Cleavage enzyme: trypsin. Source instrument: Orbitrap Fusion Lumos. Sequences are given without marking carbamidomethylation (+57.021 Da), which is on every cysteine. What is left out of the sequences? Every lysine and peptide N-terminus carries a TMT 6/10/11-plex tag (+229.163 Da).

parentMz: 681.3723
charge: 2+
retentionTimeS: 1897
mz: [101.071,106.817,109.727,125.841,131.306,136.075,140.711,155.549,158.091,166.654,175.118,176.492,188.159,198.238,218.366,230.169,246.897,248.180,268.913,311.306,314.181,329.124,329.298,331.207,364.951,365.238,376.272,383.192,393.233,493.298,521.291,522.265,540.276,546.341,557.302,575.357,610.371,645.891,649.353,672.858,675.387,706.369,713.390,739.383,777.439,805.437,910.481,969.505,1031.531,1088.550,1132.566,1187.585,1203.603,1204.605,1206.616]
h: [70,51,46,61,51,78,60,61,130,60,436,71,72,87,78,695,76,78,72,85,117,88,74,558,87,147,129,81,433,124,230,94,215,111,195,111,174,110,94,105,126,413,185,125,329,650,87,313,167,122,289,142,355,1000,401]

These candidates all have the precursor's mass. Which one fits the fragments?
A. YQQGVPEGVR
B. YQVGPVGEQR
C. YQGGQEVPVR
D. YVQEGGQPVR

(A)

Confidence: 99%
Interpreted peaks: 175.118 y1+ | 331.207 y3+ | 557.302 y5+ | 713.390 y7+ | 969.505 y9+ | 393.233 b1+ | 521.291 b2+ | 649.353 b3+ | 706.369 b4+ | 805.437 b5+ | 1031.531 b7+ | 1088.550 b8+ | 158.091 y1-NH3+ | 314.181 y3-NH3+ | 540.276 y5-NH3+ | 365.238 a1+ | 493.298 a2+ | 777.439 a5+ | 672.858 prec-NH3++ | 383.192 int GVPE | 101.071 immonium Q | 136.075 immonium Y | 230.169 whole tag